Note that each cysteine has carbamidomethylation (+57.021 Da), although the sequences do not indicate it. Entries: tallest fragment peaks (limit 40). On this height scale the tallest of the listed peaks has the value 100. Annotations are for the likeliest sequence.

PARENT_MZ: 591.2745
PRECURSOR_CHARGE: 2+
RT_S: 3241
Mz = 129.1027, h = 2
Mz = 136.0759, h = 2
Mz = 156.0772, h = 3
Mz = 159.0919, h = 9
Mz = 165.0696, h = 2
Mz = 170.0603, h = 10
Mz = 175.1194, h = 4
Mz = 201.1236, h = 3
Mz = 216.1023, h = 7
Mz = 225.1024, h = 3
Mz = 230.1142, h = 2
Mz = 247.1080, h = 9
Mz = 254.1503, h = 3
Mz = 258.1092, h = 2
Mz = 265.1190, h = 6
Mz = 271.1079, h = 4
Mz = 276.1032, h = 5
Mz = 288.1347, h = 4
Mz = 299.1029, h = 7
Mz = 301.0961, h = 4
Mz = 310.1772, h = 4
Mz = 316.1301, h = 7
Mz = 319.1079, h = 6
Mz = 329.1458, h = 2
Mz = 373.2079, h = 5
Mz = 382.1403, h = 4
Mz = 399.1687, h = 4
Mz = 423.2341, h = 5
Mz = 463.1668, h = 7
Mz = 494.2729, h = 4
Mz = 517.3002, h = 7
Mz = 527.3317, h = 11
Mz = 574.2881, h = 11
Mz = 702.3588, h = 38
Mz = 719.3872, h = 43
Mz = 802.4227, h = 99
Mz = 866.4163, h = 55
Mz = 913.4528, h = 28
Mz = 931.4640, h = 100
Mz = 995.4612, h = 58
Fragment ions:
y1+ +R 175.1194
y3+ +TF 423.2341
y4+ +A 494.2729
y6+ +QP 719.3872
y7+ +M[Oxidation] 866.4163
y8+ +E 995.4612
b2+ +WE 316.1301
b3+ +M[Oxidation] 463.1668
y6-NH3+ 702.3588
y7-CH4SO+ 802.4227
y8-CH4SO+ 931.4640
b3-CH4SO+ 399.1687
a2+ 288.1347
internal M[Oxidation]Q 276.1032
imm(W) 159.0919
Candidate: WEM[Oxidation]QPATFR
Certainty: 99%
Runners-up: none in contention
Chemical formula: C53H76N14O15S
Calculated mass: 1180.5335 Da
Error: +0.8 ppm
Share of listed intensity explained: 75%
Precursor neutral mass: 1180.534 Da
Peptide ends: one end was not made by the enzyme
Residues the ladder does not order: Q4-P5, T7-F8

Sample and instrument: Sample organism: Homo sapiens. Conditions of this sample: clinical group: ovarian cancer metastasis; extract: ECM enrichment, urea solubilization, trypsin digest. enzyme=trypsin. Note that the instrument was Q Exactive.